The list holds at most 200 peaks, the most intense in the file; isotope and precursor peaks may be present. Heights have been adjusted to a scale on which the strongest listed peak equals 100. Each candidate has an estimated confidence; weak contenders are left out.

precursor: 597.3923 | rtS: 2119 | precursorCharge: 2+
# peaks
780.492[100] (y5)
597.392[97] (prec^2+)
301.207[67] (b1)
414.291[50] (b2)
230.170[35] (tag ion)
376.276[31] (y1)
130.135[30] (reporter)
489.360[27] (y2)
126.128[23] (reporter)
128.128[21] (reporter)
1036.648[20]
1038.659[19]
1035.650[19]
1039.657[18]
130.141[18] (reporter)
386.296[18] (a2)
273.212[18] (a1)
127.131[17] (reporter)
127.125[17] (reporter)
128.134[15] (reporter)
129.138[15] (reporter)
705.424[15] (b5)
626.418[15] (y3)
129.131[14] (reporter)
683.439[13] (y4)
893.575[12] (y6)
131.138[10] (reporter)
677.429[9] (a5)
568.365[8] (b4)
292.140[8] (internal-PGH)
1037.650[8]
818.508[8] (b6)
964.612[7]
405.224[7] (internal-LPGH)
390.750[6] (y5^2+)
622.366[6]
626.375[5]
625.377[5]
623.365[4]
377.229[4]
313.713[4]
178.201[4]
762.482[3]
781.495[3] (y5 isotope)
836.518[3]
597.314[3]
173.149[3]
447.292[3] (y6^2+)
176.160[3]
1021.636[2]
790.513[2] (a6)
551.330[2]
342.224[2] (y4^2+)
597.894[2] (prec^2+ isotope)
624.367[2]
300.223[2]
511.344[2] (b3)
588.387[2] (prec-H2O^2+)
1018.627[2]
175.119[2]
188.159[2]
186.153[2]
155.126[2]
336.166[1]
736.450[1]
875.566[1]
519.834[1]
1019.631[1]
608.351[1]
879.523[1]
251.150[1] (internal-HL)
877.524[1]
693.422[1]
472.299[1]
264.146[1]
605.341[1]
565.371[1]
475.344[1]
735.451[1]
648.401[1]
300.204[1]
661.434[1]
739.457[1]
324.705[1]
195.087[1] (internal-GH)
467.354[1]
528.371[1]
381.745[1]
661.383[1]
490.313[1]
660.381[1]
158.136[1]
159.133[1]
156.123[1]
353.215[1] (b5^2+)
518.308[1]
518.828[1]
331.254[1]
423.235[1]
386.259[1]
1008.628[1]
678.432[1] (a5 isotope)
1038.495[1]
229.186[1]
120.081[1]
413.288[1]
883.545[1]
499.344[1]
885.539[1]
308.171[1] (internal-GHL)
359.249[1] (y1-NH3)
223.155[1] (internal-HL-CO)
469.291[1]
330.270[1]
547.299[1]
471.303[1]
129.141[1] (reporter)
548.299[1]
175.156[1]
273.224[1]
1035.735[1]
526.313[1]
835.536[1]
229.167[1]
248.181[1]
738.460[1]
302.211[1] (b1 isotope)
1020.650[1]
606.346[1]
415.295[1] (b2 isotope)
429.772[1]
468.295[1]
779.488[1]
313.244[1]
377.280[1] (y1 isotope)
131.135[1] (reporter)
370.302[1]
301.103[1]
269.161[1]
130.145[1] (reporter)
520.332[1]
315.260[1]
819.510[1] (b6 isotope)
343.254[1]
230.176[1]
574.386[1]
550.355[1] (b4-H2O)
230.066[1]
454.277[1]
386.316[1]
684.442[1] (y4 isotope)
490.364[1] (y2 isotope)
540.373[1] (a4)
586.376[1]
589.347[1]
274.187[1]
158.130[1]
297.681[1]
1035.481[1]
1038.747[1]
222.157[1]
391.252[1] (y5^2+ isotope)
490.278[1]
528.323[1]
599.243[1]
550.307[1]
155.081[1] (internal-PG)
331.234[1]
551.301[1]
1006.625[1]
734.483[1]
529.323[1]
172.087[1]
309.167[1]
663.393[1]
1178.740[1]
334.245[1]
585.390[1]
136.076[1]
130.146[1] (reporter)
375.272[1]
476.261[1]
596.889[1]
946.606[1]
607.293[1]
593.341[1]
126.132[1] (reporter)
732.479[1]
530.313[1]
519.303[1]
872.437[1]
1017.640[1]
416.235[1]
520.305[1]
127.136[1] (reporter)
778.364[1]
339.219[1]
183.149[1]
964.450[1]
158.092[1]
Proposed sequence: (tmt)-ALPGHLK(tmt), 0.75

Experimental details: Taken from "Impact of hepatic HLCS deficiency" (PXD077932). Source organism: Mus musculus. Experimental condition: run type: fraction series; material: liver; genotype: Hlcs floxed; time: 24 h fasted; tmt mix: eGFP-injected control and iCre-injected Hlcs liver knockout; fraction: 11. Digestion enzyme: trypsin. The mass spectrometer used was Orbitrap Fusion Lumos, with HCD as the fragmentation method.